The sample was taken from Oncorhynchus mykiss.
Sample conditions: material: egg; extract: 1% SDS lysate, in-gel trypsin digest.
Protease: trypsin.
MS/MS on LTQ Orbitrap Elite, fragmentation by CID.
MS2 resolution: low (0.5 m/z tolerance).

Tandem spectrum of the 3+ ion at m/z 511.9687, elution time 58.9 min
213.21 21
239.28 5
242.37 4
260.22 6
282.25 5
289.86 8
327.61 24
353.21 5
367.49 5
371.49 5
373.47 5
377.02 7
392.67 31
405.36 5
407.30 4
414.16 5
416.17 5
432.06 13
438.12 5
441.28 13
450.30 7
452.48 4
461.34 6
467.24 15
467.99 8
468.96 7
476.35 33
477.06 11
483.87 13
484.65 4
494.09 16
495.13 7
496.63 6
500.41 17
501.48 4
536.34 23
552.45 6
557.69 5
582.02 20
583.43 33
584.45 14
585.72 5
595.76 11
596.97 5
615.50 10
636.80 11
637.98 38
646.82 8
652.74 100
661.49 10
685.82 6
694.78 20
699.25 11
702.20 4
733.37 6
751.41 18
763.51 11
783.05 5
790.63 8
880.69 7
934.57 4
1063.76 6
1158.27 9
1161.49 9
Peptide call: VLISAVAENTYLLK - about even / VIISAVAENTYLLK - about even
Identified fragments for the leading candidate:
| m/z | ion |
|---|---|
| 260.22 | y2 |
| 536.34 | y4 |
| 751.41 | y6 |
| 476.35 | y8²⁺ |
| 661.49 | y12²⁺ |
| 213.21 | b2 |
| 583.43 | b6 |
| 327.61 | b7²⁺ |
| 392.67 | b8²⁺ |
| 1161.49 | b11 |
| 637.98 | b12²⁺ |
| 694.78 | b13²⁺ |
| 733.37 | y6-H2O |
| 467.24 | y8-H2O²⁺ or b5-NH3 |
| 584.45 | b6 M+1 |